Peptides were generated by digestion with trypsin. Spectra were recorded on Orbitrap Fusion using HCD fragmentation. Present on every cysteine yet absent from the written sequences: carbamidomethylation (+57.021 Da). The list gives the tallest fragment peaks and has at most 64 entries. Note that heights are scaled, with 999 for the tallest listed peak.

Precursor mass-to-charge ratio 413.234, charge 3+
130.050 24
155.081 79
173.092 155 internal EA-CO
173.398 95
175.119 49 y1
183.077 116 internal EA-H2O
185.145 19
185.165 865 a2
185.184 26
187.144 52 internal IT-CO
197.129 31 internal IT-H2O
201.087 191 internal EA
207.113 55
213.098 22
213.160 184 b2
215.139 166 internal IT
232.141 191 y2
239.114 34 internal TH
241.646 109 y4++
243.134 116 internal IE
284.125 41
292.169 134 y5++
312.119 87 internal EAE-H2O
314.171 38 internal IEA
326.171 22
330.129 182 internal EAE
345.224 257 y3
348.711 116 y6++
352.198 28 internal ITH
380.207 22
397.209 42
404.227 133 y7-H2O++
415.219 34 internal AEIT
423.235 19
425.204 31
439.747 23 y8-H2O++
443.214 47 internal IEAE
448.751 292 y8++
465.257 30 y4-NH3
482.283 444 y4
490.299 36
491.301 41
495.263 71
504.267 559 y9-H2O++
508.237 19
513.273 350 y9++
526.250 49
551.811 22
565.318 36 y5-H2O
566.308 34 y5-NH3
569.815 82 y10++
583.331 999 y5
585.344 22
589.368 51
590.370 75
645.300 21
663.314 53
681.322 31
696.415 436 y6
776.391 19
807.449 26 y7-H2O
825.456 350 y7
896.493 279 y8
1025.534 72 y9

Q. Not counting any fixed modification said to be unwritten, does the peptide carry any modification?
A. No.

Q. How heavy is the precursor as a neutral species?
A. Neutral mass = 3 × (m/z − 1.00728) = 1236.680 Da.

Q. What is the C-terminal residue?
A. Arginine, i.e. R.

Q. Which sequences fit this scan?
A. VIEAEITHLGR
Confidence: 99%
Next best: -

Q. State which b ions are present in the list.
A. b2.

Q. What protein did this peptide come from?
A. Processive diacylglycerol beta-glucosyltransferase (ugtP, A0A0D8FUT6), residues 561 to 571.

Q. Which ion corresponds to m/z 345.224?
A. Assignment for m/z 345.224: y3, i.e. the last 3 residues (LGR), charge 1+.

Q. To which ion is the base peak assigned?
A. m/z 583.331 is y5: the last 5 residues (THLGR), charge 1+.